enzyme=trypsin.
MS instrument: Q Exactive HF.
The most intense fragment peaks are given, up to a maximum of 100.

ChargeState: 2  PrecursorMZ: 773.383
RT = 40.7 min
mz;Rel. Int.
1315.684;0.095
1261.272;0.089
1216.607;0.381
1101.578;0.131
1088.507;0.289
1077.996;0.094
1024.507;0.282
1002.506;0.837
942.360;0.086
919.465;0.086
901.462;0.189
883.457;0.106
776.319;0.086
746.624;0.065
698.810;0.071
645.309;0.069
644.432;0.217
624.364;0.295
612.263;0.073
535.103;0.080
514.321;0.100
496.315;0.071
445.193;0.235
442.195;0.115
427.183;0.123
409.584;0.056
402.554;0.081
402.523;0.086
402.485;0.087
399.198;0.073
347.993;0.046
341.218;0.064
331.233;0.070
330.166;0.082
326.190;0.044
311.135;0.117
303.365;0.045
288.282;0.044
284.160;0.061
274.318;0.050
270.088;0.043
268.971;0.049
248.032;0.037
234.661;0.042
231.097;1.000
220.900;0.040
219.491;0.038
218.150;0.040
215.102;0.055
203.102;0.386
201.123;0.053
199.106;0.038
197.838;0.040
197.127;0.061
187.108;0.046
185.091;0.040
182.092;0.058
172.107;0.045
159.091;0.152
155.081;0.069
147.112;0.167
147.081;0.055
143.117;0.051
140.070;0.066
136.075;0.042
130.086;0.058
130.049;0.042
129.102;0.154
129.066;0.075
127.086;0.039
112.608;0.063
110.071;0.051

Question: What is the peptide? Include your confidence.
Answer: TEVDVTEPTNEALK (0.99)

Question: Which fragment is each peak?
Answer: 129.102 (y1-H2O) | 130.086 (y1-NH3) | 147.112 (y1) | 187.108 (int VD-CO) | 199.106 (int PT) | 201.123 (int VT) | 203.102 (a2) | 215.102 (int VD) | 231.097 (b2) | 330.166 (b3) | 331.233 (y3) | 427.183 (b4-H2O) | 442.195 (int EPTN) | 445.193 (b4) | 645.309 (b6) | 883.457 (y8-H2O) | 901.462 (y8) | 1002.506 (y9) | 1101.578 (y10) | 1216.607 (y11) | 1315.684 (y12)